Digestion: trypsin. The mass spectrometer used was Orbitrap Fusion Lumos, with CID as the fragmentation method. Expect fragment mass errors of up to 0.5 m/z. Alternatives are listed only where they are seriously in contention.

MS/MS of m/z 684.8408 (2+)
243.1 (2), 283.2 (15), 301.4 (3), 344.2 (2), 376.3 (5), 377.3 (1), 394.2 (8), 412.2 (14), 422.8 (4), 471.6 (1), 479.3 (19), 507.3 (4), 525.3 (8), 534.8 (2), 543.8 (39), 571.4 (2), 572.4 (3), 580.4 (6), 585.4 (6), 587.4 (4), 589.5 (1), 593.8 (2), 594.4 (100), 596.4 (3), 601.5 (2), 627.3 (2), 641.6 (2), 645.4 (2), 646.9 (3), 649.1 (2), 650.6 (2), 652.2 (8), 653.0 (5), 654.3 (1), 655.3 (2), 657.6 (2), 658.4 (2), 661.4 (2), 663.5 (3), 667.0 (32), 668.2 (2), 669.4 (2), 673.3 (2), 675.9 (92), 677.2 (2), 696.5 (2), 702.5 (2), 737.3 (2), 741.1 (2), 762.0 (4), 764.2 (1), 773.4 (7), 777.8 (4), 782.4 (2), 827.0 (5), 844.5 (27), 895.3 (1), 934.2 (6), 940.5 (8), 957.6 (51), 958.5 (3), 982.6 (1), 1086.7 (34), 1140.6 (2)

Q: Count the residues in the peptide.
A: The peptide is 10 residues long.

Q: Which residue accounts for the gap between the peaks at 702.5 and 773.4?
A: Gap 70.9: alanine (A), residue mass 71.0.

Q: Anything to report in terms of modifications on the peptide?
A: Yes, the peptide bears a TMT 6/10/11-plex tag on the N-terminus.

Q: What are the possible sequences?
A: [TMT6plex]-EDIDAAIETY (near certain, 99%)

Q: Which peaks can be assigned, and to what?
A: 283.2 y2 +TY | 412.2 y3 +E | 525.3 y4 +I | 596.4 y5 +A | 782.4 y7 +DA | 587.4 b3 +[TMT6plex]-EDI | 702.5 b4 +D | 773.4 b5 +A | 844.5 b6 +A | 957.6 b7 +I | 1086.7 b8 +E | 394.2 y3-H2O | 507.3 y4-H2O | 940.5 b7-NH3 | 675.9 prec-H2O(2+) | 958.5 b7+i

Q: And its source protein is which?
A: Ribonucleoside-diphosphate reductase large subunit (RRM1, P23921), residues 181 to 190.

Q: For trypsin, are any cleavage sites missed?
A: There are none.